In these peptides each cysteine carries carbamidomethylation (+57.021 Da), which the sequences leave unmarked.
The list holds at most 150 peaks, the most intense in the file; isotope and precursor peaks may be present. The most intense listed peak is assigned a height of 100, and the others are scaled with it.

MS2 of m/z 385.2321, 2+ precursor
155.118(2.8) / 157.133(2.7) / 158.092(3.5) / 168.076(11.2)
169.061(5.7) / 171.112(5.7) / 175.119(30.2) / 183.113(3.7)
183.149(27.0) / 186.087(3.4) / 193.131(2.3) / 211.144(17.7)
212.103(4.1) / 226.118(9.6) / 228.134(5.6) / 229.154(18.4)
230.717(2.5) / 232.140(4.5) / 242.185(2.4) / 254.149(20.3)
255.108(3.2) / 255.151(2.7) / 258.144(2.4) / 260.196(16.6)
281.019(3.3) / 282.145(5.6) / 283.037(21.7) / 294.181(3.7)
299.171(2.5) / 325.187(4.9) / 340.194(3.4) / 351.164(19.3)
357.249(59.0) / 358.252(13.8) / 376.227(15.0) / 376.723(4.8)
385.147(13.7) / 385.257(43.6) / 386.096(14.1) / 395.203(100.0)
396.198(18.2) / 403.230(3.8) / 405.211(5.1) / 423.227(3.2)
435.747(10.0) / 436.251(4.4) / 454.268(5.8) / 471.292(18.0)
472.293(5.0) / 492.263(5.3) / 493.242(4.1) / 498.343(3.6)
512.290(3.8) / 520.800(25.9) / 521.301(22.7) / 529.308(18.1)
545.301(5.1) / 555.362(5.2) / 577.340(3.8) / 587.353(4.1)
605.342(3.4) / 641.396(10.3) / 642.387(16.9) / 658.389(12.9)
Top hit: QGINPLK
P(correct): 0.99
Modifications: none
Mass error: +0.3 ppm
Explained intensity: 46%
Cleavages seen: 5 of 6
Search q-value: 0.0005
From protein: Type IV pilus assembly protein PilC (pilC, P22609)
Residues: 10-16
Species: Pseudomonas aeruginosa
Neutral mass: 768.450 Da
Stretches of unproven order: L6-K7
Assignments: y2 = 260.196 | y3 = 357.249 | y4 = 471.292 | y6 = 641.396 | b2 = 186.087 | b3 = 299.171 | y2-18 = 242.185 | y4-17 = 454.268 | b2-18 = 168.076 | b2-17 = 169.061 | b3-17 = 282.145 | b4-18 = 395.203 | b5-17 = 493.242 | b6-18 = 605.342 | a2 = 158.092 | p-18^2+ = 376.227 | internal GI = 171.112 | internal PL-28 = 183.149 | internal PL = 211.144 | internal NP = 212.103 | internal IN = 228.134 | internal INP = 325.187 | y3 iso1 = 358.252 | y4 iso1 = 472.293

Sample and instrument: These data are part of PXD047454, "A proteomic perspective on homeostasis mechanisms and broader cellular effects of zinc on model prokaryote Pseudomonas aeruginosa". The sample under study is from Pseudomonas aeruginosa PAO1. Conditions of this sample: material: cells; medium: M9 minimal medium; time: 16 h (mid-log phase). Proteins were digested with trypsin. What were the spectra measured on? Q Exactive.